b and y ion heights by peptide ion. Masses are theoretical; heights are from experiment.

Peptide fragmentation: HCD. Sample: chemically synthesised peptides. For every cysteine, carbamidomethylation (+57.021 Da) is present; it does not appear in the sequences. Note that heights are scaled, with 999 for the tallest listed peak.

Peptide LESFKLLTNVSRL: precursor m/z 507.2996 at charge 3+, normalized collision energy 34
- 132.102=40 = y1
- 243.134=549 = b2
- 288.203=50 = y2
- 330.166=40 = b3
- 345.201=40 = y6²⁺
- 375.235=470 = y3
- 458.285=150 = y8²⁺
- 474.303=320 = y4
- 522.332=380 = y9²⁺
- 588.346=539 = y5
- 595.866=100 = y10²⁺
- 605.329=110 = b5
- 639.382=310 = y11²⁺
- 689.394=959 = y6
- 694.898=180 = b12²⁺
- 703.904=200 = y12²⁺
- 718.413=130 = b6
- 802.478=999 = y7
- 831.497=30 = b7
- 915.562=869 = y8
- 932.545=10 = b8
- 1043.657=150 = y9
- 1046.588=10 = b9

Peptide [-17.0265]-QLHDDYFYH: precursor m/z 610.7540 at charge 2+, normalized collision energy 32
- 156.077=999 = y1
- 225.123=20 = b2
- 319.140=200 = y2
- 362.182=200 = b3
- 466.208=60 = y3
- 477.209=120 = b4
- 498.696=210 = y7²⁺
- 592.236=370 = b5
- 629.272=50 = y4
- 744.299=60 = y5
- 755.299=370 = b6
- 859.326=130 = y6
- 902.368=190 = b7
- 1065.431=40 = b8

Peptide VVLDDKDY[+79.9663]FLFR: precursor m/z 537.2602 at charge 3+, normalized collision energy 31
- 175.119=80 = y1
- 199.144=190 = b2
- 322.187=70 = y2
- 435.271=50 = y3
- 534.749=200 = y7²⁺
- 582.340=70 = y4
- 592.263=480 = y8²⁺
- 649.776=320 = y9²⁺
- 706.318=999 = y10²⁺
- 755.853=200 = y11²⁺
- 825.370=100 = y5
- 940.396=210 = y6
- 1183.518=20 = y8
- 1298.545=20 = y9

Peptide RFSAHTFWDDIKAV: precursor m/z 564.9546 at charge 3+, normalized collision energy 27
- 118.086=107 = y1
- 189.123=161 = y2
- 300.156=204 = b5²⁺
- 317.218=86 = y3
- 350.680=226 = b6²⁺
- 424.214=107 = b7²⁺
- 430.302=97 = y4
- 462.246=75 = b4
- 517.254=43 = b8²⁺
- 545.329=32 = y5
- 574.767=118 = b9²⁺
- 599.305=118 = b5
- 632.281=999 = b10²⁺
- 660.356=86 = y6
- 688.823=365 = b11²⁺
- 700.353=21 = b6
- 752.870=75 = b12²⁺
- 846.436=161 = y7
- 847.421=86 = b7
- 993.504=75 = y8
- 1263.554=32 = b10

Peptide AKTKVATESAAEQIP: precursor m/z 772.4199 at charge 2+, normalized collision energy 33
- 116.071=310 = y1
- 200.139=150 = b2
- 229.155=200 = y2
- 301.187=30 = b3
- 429.282=80 = b4
- 494.277=180 = b10²⁺
- 528.350=140 = b5
- 529.796=400 = b11²⁺
- 594.317=599 = b12²⁺
- 599.388=200 = b6
- 658.346=999 = b13²⁺
- 700.435=100 = b7
- 714.888=210 = b14²⁺
- 829.478=180 = b8
- 916.510=130 = b9
- 987.547=250 = b10
- 1058.584=340 = b11
- 1187.627=360 = b12
- 1315.685=410 = b13
- 1428.769=70 = b14

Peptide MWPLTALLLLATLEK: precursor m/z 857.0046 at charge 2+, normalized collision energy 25
- 147.113=64 = y1
- 276.155=21 = y2
- 318.127=393 = b2
- 389.239=53 = y3
- 415.180=74 = b3
- 490.287=128 = y4
- 528.264=21 = b4
- 561.324=117 = y5
- 629.312=21 = b5
- 674.408=128 = y6
- 698.445=999 = y13²⁺
- 700.349=21 = b6
- 787.492=213 = y7
- 791.484=74 = y14²⁺
- 813.433=21 = b7
- 900.576=202 = y8
- 1013.661=170 = y9
- 1084.698=128 = y10
- 1185.745=287 = y11
- 1298.829=53 = y12
- 1395.882=744 = y13

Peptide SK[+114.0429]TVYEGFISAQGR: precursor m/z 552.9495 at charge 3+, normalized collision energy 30
- 175.119=30 = y1
- 232.140=40 = y2
- 259.638=10 = y5²⁺
- 316.180=40 = y6²⁺
- 330.177=30 = b2
- 360.199=100 = y3
- 411.703=10 = b6²⁺
- 431.236=220 = y4
- 440.214=10 = b7²⁺
- 518.268=999 = y5
- 530.293=40 = b4
- 631.352=340 = y6
- 693.357=50 = b5
- 778.421=40 = y7
- 822.399=30 = b6
- 835.442=80 = y8
- 879.421=180 = b7
- 964.485=20 = y9
- 1026.489=150 = b8

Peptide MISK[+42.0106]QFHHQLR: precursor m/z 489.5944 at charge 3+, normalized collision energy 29
- 175.119=50 = y1
- 245.132=60 = b2
- 277.164=10 = y4²⁺
- 288.203=20 = y2
- 345.693=20 = y5²⁺
- 416.262=60 = y3
- 419.228=20 = y6²⁺
- 483.257=40 = y7²⁺
- 553.320=140 = y4
- 568.310=90 = y8²⁺
- 611.826=999 = y9²⁺
- 668.368=270 = y10²⁺
- 690.379=90 = y5
- 837.448=70 = y6
- 965.506=60 = y7

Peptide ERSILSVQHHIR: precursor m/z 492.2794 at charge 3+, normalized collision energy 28
- 175.119=500 = y1
- 281.664=500 = y4²⁺
- 288.203=333 = y2
- 393.229=333 = b7²⁺
- 425.262=666 = y3
- 525.788=333 = b9²⁺
- 562.321=999 = y4
- 594.318=166 = b10²⁺
- 599.351=166 = b5
- 686.383=666 = b6
- 785.452=500 = b7
- 913.510=500 = b8

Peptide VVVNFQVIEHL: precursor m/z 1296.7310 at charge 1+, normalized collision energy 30
- 199.144=280 = b2
- 269.161=829 = y2
- 398.203=490 = y3
- 412.255=360 = b4
- 511.287=629 = y4
- 559.324=549 = b5
- 610.356=440 = y5
- 687.382=999 = b6
- 738.414=140 = y6
- 786.451=569 = b7
- 885.483=190 = y7
- 899.535=210 = b8
- 999.526=200 = y8
- 1028.578=190 = b9
- 1098.594=110 = y9
- 1165.636=250 = b10

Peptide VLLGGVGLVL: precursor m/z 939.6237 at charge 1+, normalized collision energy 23
- 213.160=20 = b2
- 231.170=20 = y2
- 326.244=10 = b3
- 383.265=30 = b4
- 401.276=10 = y4
- 440.287=150 = b5
- 500.344=60 = y5
- 539.355=430 = b6
- 557.366=70 = y6
- 596.377=450 = b7
- 614.387=160 = y7
- 709.461=999 = b8
- 727.471=170 = y8
- 808.529=949 = b9
- 840.555=20 = y9